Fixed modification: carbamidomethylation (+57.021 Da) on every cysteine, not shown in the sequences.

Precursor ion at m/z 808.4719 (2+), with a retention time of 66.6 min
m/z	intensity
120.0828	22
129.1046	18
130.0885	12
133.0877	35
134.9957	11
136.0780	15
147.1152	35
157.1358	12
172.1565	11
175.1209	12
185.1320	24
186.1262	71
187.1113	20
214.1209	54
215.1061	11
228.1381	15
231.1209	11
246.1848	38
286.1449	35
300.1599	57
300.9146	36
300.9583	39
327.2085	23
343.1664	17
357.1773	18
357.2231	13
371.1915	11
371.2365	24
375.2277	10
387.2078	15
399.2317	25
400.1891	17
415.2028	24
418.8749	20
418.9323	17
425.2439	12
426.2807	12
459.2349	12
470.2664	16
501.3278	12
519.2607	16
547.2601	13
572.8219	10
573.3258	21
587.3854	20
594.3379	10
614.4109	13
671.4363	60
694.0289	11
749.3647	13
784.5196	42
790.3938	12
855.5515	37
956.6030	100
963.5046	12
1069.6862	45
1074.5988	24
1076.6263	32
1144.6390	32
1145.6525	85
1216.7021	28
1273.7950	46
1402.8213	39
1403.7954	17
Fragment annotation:
  175.1209 y1 +R
  501.3278 y4 +NIV
  614.4109 y5 +I
  671.4363 y6 +G
  784.5196 y7 +L
  855.5515 y8 +A
  956.6030 y9 +T
  1069.6862 y10 +I
  1273.7950 y12 +GF
  1402.8213 y13 +E
  214.1209 b2 +NV
  343.1664 b3 +E
  400.1891 b4 +G
  547.2601 b5 +F
  186.1262 a2
  519.2607 a5
  286.1449 VEG internal
  327.2085 NIV internal
  120.0828 immonium F
Peptide: NVEGFITALGINIVR, 99%
Elemental formula: C73H122N20O21; Monoisotopic mass: 1614.9093 Da; Mass error: +12.3 ppm; Bonds covered: 11 of 14; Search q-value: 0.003

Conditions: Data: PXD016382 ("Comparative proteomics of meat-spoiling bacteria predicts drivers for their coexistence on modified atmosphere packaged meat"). Sample details: material: bacterial cells; medium: meat simulation medium; time: exponential growth phase. enzyme=trypsin. Measured on Q Exactive HF-X (HCD).